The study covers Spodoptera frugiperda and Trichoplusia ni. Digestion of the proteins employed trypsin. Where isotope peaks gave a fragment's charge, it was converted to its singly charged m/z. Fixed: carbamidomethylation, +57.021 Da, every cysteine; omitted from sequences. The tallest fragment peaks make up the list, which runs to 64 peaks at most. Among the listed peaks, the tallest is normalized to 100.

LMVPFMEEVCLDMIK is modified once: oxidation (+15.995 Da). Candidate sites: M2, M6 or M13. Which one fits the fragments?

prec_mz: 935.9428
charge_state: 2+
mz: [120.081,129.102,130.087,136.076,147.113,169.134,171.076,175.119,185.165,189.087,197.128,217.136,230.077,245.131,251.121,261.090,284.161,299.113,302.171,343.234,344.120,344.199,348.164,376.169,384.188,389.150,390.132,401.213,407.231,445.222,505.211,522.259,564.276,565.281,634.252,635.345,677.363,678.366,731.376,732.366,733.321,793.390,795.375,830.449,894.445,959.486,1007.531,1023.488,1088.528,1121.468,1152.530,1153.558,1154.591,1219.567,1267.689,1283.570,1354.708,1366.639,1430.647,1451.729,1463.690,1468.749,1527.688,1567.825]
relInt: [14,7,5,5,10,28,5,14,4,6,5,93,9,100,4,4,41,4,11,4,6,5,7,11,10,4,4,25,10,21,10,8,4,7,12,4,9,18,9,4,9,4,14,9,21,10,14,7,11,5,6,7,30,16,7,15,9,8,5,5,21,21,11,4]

Site = M13; peptide = LMVPFMEEVCLDM[+15.9949]IK. M13 accounts for y3 at 407.231, y6 at 795.375 and y7 at 894.445, which M6 cannot do. Compatible with b2 at 245.131, y7 at 894.445 and y10 at 1283.570: M13. Not compatible: M2.

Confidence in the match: firm
Peak identities: imm. F = 120.08, y1-H2O = 129.10, y1-NH3 = 130.09, y1 = 147.11, a2 = 217.14, b2 = 245.13, y3-CH4SO = 343.23, b3 = 344.20, int(PFM) = 376.17, int(EVC) = 389.15, int(MEE) = 390.13, y3 = 407.23, int(PFME) = 505.21, y4 = 522.26, int(PFMEE) = 634.25, y5 = 635.35, y6-CH4SO = 731.38, int(PFMEEV) = 733.32, y6 = 795.38, y7-CH4SO = 830.45, y7 = 894.45, y8-CH4SO = 959.49, y8 = 1023.49, y9-CH4SO = 1088.53, y9 = 1152.53, y10-CH4SO = 1219.57, y10 = 1283.57, y11-CH4SO = 1366.64, y11 = 1430.65, y12-CH4SO = 1463.69, y12 = 1527.69